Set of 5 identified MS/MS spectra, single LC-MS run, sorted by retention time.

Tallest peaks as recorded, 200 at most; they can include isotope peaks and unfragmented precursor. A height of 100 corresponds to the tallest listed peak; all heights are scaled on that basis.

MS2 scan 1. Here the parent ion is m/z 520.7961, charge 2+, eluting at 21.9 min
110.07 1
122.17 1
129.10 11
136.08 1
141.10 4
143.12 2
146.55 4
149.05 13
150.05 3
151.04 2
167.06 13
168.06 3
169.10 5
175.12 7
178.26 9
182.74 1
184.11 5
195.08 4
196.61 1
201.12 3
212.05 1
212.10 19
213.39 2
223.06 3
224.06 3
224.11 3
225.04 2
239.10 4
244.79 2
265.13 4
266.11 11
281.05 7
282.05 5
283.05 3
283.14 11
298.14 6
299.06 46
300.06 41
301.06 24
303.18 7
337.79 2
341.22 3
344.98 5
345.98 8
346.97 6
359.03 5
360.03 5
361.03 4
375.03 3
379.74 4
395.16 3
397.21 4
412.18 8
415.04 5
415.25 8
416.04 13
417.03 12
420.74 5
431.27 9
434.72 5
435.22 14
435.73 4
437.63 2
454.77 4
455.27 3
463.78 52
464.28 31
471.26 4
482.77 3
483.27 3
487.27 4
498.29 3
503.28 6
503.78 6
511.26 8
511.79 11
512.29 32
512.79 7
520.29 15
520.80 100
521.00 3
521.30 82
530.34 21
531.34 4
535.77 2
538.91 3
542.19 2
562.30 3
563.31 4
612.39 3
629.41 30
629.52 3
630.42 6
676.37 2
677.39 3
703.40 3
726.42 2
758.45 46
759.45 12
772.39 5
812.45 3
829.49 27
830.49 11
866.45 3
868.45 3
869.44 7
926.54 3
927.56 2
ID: NPAEVVKQR
Est. probability: 0.99
Peak identities: 141.10 (int. PA-CO), 169.10 (int. PA), 175.12 (y1), 184.11 (a2), 195.08 (b2-NH3), 212.10 (b2), 265.13 (b3-H2O), 266.11 (b3-NH3), 283.14 (b3), 298.14 (int. PAE), 303.18 (y2), 379.74 (y6²⁺), 395.16 (b4-NH3), 412.18 (b4), 415.25 (y7²⁺), 431.27 (y3), 454.77 (y8-H2O²⁺), 455.27 (y8-NH3²⁺), 463.78 (y8²⁺), 464.28 (y8²⁺+i), 511.26 (b5), 511.79 (precursor-H2O²⁺), 512.29 (precursor-NH3²⁺), 512.79 (precursor-NH3²⁺+i), 520.80 (precursor²⁺), 521.30 (precursor²⁺+i), 530.34 (y4), 531.34 (y4+i), 612.39 (y5-NH3), 629.41 (y5), 630.42 (y5+i), 758.45 (y6), 759.45 (y6+i), 812.45 (y7-NH3), 829.49 (y7), 830.49 (y7+i), 926.54 (y8)

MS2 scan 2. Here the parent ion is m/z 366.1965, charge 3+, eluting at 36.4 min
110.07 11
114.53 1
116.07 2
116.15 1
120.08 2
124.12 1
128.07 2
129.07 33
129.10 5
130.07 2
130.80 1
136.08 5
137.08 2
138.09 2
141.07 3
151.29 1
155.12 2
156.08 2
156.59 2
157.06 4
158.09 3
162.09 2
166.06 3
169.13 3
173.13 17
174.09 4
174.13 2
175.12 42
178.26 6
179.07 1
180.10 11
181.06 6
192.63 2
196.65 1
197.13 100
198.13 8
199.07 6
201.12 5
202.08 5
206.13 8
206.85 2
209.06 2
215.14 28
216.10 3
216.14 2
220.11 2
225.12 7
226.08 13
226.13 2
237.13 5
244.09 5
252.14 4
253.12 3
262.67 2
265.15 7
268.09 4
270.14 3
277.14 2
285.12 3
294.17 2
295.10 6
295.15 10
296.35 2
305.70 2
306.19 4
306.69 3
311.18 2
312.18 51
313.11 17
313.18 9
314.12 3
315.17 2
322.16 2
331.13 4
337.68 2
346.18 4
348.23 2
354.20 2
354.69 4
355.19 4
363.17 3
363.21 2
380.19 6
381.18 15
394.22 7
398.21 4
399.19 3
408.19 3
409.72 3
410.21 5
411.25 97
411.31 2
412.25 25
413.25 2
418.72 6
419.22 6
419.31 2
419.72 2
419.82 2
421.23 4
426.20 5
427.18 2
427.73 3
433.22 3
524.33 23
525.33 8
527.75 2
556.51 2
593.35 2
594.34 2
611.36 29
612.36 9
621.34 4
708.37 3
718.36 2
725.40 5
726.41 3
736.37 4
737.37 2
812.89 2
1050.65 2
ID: EIENSIVHR
Est. probability: 0.99
Peak identities: 110.07 (imm(H)), 156.59 (y2²⁺), 158.09 (y1-NH3), 173.13 (int. SI-CO), 174.09 (int. NS-CO), 174.13 (int. SI-CO+i), 175.12 (y1), 201.12 (int. SI), 202.08 (int. NS), 206.13 (y3²⁺), 215.14 (a2), 216.10 (int. EN-CO), 216.14 (a2+i), 225.12 (b2-H2O), 226.08 (int. EN-H2O), 226.13 (b2-H2O+i), 237.13 (int. VH), 244.09 (int. EN), 262.67 (y4²⁺), 294.17 (y2-H2O), 295.15 (y2-NH3), 306.19 (y5²⁺), 306.69 (y5²⁺+i), 312.18 (y2), 313.11 (int. ENS-H2O), 313.18 (y2+i), 314.12 (int. ENS-H2O+i), 315.17 (int. NSI), 331.13 (int. ENS), 354.20 (y6-H2O²⁺), 354.69 (y6-NH3²⁺), 363.21 (y6²⁺), 394.22 (y3-NH3), 411.25 (y3), 412.25 (y3+i), 413.25 (y3+2i), 418.72 (y7-H2O²⁺), 419.22 (y7-NH3²⁺), 427.73 (y7²⁺), 524.33 (y4), 525.33 (y4+i), 593.35 (y5-H2O), 594.34 (y5-NH3), 611.36 (y5), 708.37 (y6-NH3), 725.40 (y6), 726.41 (y6+i)

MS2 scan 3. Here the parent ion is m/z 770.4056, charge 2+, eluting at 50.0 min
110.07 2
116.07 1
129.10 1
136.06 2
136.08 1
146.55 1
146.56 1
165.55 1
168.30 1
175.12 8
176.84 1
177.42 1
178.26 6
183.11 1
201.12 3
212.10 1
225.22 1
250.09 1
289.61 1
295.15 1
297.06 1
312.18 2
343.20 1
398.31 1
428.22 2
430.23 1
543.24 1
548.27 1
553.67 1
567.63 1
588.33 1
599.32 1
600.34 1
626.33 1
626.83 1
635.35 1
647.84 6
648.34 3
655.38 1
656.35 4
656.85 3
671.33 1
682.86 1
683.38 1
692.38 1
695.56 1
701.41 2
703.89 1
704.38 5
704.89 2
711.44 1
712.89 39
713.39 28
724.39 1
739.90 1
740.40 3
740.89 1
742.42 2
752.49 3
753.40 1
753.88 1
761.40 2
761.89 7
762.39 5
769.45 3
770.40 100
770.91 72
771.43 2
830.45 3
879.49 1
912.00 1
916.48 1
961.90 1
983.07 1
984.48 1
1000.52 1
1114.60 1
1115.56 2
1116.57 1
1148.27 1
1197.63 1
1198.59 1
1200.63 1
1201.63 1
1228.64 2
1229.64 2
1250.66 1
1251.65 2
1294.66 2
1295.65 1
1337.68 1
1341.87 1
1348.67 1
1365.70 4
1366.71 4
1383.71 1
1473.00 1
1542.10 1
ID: DLPNNRELYIHR
Est. probability: 0.99
Peak identities: 110.07 (imm(H)), 136.08 (imm(Y)), 175.12 (y1), 201.12 (a2), 212.10 (int. PN), 295.15 (y2-NH3), 312.18 (y2), 588.33 (y4), 599.32 (y9-NH3²⁺), 647.84 (y10-NH3²⁺), 648.34 (y10-NH3²⁺+i), 656.35 (y10²⁺), 656.85 (y10²⁺+i), 701.41 (y5), 703.89 (y11-H2O²⁺), 704.38 (y11-NH3²⁺), 704.89 (y11-NH3²⁺+i), 712.89 (y11²⁺), 713.39 (y11²⁺+i), 761.40 (precursor-H2O²⁺), 761.89 (precursor-NH3²⁺), 762.39 (precursor-NH3²⁺+i), 830.45 (y6), 1115.56 (b9), 1116.57 (b9+i), 1197.63 (y9-NH3), 1228.64 (b10), 1229.64 (b10+i), 1294.66 (y10-NH3), 1348.67 (b11-NH3), 1365.70 (b11), 1366.71 (b11+i)

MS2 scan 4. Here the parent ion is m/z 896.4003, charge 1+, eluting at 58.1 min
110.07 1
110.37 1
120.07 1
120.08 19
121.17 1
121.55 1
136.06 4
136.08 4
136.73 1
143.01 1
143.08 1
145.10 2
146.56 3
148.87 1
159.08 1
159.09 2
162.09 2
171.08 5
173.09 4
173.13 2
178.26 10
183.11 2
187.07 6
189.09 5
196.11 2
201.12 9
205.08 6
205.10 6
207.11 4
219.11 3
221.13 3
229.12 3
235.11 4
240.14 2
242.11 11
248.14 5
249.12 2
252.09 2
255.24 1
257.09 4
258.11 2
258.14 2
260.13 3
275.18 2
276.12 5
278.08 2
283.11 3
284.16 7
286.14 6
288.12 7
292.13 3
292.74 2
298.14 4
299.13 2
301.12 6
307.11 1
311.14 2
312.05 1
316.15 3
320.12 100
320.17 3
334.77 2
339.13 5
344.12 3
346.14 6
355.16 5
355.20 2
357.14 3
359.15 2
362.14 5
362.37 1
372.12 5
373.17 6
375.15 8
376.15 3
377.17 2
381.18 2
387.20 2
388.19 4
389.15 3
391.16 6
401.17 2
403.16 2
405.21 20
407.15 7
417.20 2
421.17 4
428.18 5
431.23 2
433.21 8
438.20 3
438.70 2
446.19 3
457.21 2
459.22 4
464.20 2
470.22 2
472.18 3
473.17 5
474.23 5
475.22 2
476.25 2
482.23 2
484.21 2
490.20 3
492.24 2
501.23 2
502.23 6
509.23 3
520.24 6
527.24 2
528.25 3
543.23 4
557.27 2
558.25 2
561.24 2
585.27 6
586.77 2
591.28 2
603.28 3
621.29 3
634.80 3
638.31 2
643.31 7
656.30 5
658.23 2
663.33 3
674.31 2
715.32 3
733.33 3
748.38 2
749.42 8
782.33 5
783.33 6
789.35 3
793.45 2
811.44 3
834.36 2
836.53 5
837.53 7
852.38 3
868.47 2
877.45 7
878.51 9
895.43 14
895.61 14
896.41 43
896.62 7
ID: FGDLSTADA
Est. probability: 0.99
Peak identities: 120.08 (imm(F)), 187.07 (y2-H2O), 205.08 (y2), 205.10 (b2), 242.11 (int. STA-H2O), 258.11 (y3-H2O), 260.13 (int. STA), 276.12 (y3), 286.14 (int. GDL), 288.12 (int. TAD), 292.13 (a3), 298.14 (int. DLS-H2O), 316.15 (int. DLS), 320.12 (b3), 359.15 (y4-H2O), 373.17 (int. GDLS), 375.15 (int. STAD), 376.15 (int. STAD+i), 377.17 (y4), 405.21 (a4), 433.21 (b4), 446.19 (y5-H2O), 464.20 (y5), 492.24 (a5), 502.23 (b5-H2O), 520.24 (b5), 603.28 (b6-H2O), 621.29 (b6), 674.31 (b7-H2O), 789.35 (b8-H2O), 896.41 (precursor)

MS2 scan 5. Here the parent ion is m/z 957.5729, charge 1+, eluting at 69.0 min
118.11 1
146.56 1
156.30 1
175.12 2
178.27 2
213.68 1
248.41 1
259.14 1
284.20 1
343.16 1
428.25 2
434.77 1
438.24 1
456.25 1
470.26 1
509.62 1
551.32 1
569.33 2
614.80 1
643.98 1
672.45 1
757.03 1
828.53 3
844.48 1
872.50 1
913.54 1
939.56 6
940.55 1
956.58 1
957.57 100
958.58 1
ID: EGVGILLTR
Est. probability: 0.99
Peak identities: 175.12 (y1), 284.20 (int. GIL), 343.16 (b4), 428.25 (a5), 438.24 (b5-H2O), 456.25 (b5), 551.32 (b6-H2O), 569.33 (b6), 672.45 (y6), 828.53 (y8), 939.56 (precursor-H2O), 940.55 (precursor-NH3), 957.57 (precursor), 958.58 (precursor+i)

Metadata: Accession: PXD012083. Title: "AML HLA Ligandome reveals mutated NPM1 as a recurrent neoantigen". The sample analysed here came from Homo sapiens. Recorded for this sample: clinical group: acute myeloid leukemia; extract: HLA-bound peptides (immunoprecipitation). The peptides were measured without protease digestion. For these spectra the fragmentation method was HCD.